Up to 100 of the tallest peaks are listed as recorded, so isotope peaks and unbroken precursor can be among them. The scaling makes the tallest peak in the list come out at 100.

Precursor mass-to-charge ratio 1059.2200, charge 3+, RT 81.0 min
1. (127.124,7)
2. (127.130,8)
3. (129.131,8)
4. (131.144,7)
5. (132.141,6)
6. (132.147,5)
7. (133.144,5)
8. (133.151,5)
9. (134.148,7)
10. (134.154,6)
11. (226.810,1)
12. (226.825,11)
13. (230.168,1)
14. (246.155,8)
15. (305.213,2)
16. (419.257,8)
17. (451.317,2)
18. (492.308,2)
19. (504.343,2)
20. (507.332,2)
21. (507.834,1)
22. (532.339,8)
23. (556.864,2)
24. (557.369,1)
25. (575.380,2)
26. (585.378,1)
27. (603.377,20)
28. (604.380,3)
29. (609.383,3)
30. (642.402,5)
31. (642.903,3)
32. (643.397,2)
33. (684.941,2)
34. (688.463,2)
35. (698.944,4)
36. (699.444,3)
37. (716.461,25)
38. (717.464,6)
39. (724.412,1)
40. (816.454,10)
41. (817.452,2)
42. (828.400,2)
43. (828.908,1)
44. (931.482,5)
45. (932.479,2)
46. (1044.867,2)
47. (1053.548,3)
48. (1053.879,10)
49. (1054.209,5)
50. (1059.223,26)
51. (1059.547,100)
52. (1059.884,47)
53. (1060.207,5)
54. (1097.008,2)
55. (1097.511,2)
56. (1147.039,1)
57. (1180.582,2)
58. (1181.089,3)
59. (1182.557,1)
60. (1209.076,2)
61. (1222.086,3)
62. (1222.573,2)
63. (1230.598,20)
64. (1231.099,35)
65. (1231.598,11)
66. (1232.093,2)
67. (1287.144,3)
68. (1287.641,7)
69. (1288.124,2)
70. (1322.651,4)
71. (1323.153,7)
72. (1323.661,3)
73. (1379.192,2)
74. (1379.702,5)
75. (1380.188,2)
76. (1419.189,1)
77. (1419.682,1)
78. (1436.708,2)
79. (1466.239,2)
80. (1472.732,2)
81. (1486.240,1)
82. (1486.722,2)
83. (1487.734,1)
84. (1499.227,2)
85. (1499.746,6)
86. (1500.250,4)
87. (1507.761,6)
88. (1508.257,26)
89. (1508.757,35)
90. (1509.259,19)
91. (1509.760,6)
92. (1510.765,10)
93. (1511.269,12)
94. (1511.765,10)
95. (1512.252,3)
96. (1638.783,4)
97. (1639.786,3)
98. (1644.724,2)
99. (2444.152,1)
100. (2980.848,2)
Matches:
#1 [TMTpro]-NLAIPAVSATFMPNNQRDDQVTLEAR | firm, 99%
Modified residues: a TMTpro tag on the N-terminus | Chemical formula: C130[13C]7H224N38[15N]2O44S | Monoisotopic mass: 3174.6416 Da | Precursor error: -1.1 ppm | Share of listed intensity explained: 47% | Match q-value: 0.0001 | Organism: Bdellovibrio bacteriovorus | Observed mass: 3174.638 Da | Order not shown by the fragments: P5-V7, S8-M12, P13-D18, Q20-E24, A25-R26
Peak annotations: 127.124 reporter ion, 127.130 reporter ion, 129.131 reporter ion, 131.144 reporter ion, 132.141 reporter ion, 132.147 reporter ion, 133.144 reporter ion, 133.151 reporter ion, 134.148 reporter ion, 134.154 reporter ion, 246.155 y2, 305.213 whole tag, 419.257 b1, 504.343 a2, 532.339 b2, 575.380 a3, 603.377 b3, 604.380 b3 iso1, 688.463 a4, 716.461 b4, 717.464 b4 iso1, 816.454 y7, 817.452 y7 iso1, 828.400 y14 2+, 828.908 y14 2+ iso1, 931.482 y8, 932.479 y8 iso1, 1053.548 precursor-NH3 3+, 1053.879 precursor-NH3 3+ iso1, 1054.209 precursor-NH3 3+ iso2, 1059.223 precursor 3+, 1097.008 y19 2+, 1097.511 y19 2+ iso1, 1180.582 b19 2+, 1181.089 b19 2+ iso1, 1222.086 y22-NH3 2+, 1230.598 y22 2+, 1231.099 y22 2+ iso1, 1231.598 y22 2+ iso2, 1232.093 y22 2+ iso3, 1287.144 y23 2+, 1287.641 y23 2+ iso1, 1322.651 y24 2+, 1323.153 y24 2+ iso1, 1323.661 y24 2+ iso2, 1379.192 y25 2+, 1379.702 y25 2+ iso1, 1638.783 y14-NH3, 1639.786 y14-NH3 iso1

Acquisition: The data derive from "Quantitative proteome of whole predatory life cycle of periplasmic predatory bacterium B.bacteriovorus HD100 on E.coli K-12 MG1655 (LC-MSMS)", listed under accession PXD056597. The sample under study is from Bdellovibrio bacteriovorus HD100. Proteins were proteolysed with trypsin. Data acquired on Orbitrap Fusion Lumos.